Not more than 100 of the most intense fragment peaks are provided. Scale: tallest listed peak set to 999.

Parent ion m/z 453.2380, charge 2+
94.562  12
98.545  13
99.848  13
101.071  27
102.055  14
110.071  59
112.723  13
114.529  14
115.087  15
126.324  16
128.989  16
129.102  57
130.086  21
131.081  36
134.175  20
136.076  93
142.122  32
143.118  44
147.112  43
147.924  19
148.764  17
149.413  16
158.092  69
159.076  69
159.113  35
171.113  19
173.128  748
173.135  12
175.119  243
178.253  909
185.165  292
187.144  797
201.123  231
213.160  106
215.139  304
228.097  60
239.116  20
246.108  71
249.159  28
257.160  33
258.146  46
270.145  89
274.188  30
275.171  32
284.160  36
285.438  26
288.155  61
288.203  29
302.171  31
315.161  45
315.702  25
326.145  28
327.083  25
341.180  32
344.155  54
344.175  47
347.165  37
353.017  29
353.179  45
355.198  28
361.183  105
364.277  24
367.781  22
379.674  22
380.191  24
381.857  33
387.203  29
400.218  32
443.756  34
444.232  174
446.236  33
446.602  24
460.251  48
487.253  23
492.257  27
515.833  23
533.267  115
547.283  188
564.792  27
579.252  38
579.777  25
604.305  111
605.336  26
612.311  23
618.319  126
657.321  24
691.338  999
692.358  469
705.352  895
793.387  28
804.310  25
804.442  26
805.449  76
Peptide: TLSASVGDR, confident, 99%
Elemental formula: C36H64N12O15 | Calculated mass: 904.4614 Da | Mass error: +0.0 ppm | Cleavages seen: 6 of 8 | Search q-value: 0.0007 | Observed mass: 904.461 Da | Order not shown by the fragments: T1-L2, G7-D8
Explained peaks: 175.119 is y(1) +R, 347.165 is y(3) +GD, 446.236 is y(4) +V, 533.267 is y(5) +S, 604.305 is y(6) +A, 691.338 is y(7) +S, 215.139 is b(2) +TL, 302.171 is b(3) +S, 158.092 is y(1)-NH3, 284.160 is b(3)-H2O, 355.198 is b(4)-H2O, 187.144 is a(2), 444.232 is p-H2O++, 228.097 is int(SAS-H2O), 246.108 is int(SAS), 258.146 is int(ASV)

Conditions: Sample from Homo sapiens. The peptides result from digestion with trypsin. Acquisition: HCD on Orbitrap Fusion Lumos.